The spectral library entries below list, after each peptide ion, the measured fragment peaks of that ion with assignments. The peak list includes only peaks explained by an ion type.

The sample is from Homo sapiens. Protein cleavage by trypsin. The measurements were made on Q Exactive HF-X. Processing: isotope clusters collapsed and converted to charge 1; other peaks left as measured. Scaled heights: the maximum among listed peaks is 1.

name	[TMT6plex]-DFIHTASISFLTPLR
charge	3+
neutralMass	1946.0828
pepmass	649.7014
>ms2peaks
110.072 1.00 imm(H)
120.081 0.17 imm(F)
173.093 0.04 int TA
175.119 0.21 y1
183.150 0.06 int PL-CO
187.145 0.03 int LT-CO
207.113 0.04 int SF-CO
211.145 0.05 int PL
215.140 0.03 int LT
221.104 0.05 int HT-H2O
230.171 0.33 cleaved tag
235.108 0.05 int SF
239.114 0.05 int HT
271.176 0.04 y2-NH3
345.198 0.19 b1
368.230 0.23 y3-NH3
385.257 0.13 y3
457.751 0.03 b6²⁺
464.272 0.12 a2
469.279 0.04 y4-NH3
486.305 0.09 y4
577.357 0.18 a3
599.389 0.10 y5
605.352 0.84 b3
714.416 0.13 a4
742.411 0.48 b4
746.458 0.12 y6
815.463 0.04 a5
825.448 0.37 b5-H2O
833.491 0.34 y7
843.458 0.27 b5
896.485 0.13 b6-H2O
946.573 0.03 y8
983.524 0.74 b7-H2O
1001.528 0.10 b7
1033.608 0.18 y9
1104.645 0.13 y10
1183.635 0.06 b9-H2O
1205.693 0.09 y11
Certainty: 0.99

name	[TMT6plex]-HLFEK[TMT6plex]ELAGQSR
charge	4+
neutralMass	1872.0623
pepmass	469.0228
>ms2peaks
101.071 0.05 imm(Q)
102.055 0.10 imm(E)
110.071 0.10 imm(H)
120.081 0.73 imm(F)
158.093 0.09 y1-NH3
175.119 0.19 y1
184.119 0.09 b1²⁺
186.088 0.04 int GQ
230.171 0.92 cleaved tag
240.661 0.06 b2²⁺
245.125 0.08 y2-NH3
249.124 0.03 int FE-CO
257.125 0.04 int AGQ
262.152 0.06 y2
277.119 0.04 int FE
339.235 0.17 a1
367.230 1.00 b1
373.184 0.03 y3-NH3
390.211 0.03 y3
430.205 0.05 y4-NH3
447.232 0.33 y4
452.319 0.04 a2
459.315 0.03 int EK[TMT6plex]-CO
480.315 0.53 b2
487.309 0.21 int EK[TMT6plex]
501.243 0.03 y5-NH3
518.269 0.50 y5
599.388 0.19 a3
616.352 0.08 int EK[TMT6plex]E
627.383 0.16 b3
631.354 0.14 y6
634.378 0.09 int FEK[TMT6plex]
728.432 0.03 a4
742.386 0.03 y7-H2O
756.426 0.15 b4
760.397 0.07 y7
763.421 0.04 int FEK[TMT6plex]E
1085.690 0.06 a5
1095.669 0.03 b5-H2O
1113.684 0.43 b5
1117.656 0.17 y8
1214.733 0.19 a6
1228.688 0.09 y9-H2O
1242.728 0.27 b6
1246.699 0.17 y9
1393.768 0.11 y10
Certainty: 0.99

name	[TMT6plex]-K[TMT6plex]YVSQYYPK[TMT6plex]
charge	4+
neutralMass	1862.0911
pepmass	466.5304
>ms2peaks
101.071 0.05 imm(Q)
136.076 1.00 imm(Y)
230.171 0.49 cleaved tag
237.168 0.09 y2²⁺
376.277 0.33 y1
459.795 0.07 b4-H2O²⁺
473.329 0.68 y2
587.429 0.04 b1
722.498 0.05 a2
750.493 0.11 b2
799.462 0.05 y4
821.567 0.11 a3
849.562 0.18 b3
908.599 0.04 a4
936.595 0.27 b4
1036.658 0.50 a5
1046.642 0.11 b5-H2O
1064.653 0.59 b5
1199.722 0.13 a6
1227.716 0.06 b6
Certainty: 0.99

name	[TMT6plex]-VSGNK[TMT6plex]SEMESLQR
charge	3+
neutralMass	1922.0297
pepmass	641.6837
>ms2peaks
101.071 0.08 imm(Q)
102.055 0.06 imm(E)
112.087 0.08 imm(R-NH3)
158.093 0.10 y1-NH3
175.119 0.69 y1
230.171 1.00 cleaved tag
286.152 0.10 y2-NH3
301.245 0.18 a1
329.240 0.19 b1
416.271 0.06 b2
472.802 0.04 b5²⁺
473.298 0.04 b3
503.295 0.19 y4
763.378 0.09 y6
1031.625 0.08 b6
1132.676 0.08 a7
1160.670 0.29 b7
1291.711 0.16 b8
1489.775 0.15 b10-H2O
Certainty: 0.99

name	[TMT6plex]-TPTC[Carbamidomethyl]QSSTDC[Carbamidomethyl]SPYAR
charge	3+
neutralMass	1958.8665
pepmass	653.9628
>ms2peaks
101.071 0.29 imm(Q)
133.043 0.84 imm(C(cam))
136.076 0.11 imm(Y)
158.093 0.08 y1-NH3
175.119 0.47 y1
229.130 0.07 y2-NH3
230.171 0.41 cleaved tag
233.129 0.16 int PY-CO
246.157 0.13 y2
261.124 0.11 int PY
289.097 0.18 int C[Carbamidomethyl]Q
303.224 0.16 a1
331.219 1.00 b1
332.161 0.11 int PYA
409.221 0.08 y3
489.247 0.29 y4-NH3
501.324 0.36 a3
506.273 0.67 y4
511.309 0.86 b3-H2O
529.320 0.12 b3
593.306 0.42 y5
661.356 0.28 a4
671.340 0.28 b4-H2O
689.351 0.56 b4
753.337 0.83 y6
789.415 0.09 a5
817.411 0.18 b5
868.364 0.46 y7
886.430 0.11 b6-H2O
904.443 0.17 b6
969.413 0.37 y8
1056.444 0.32 y9
1143.477 0.28 y10
Certainty: 0.99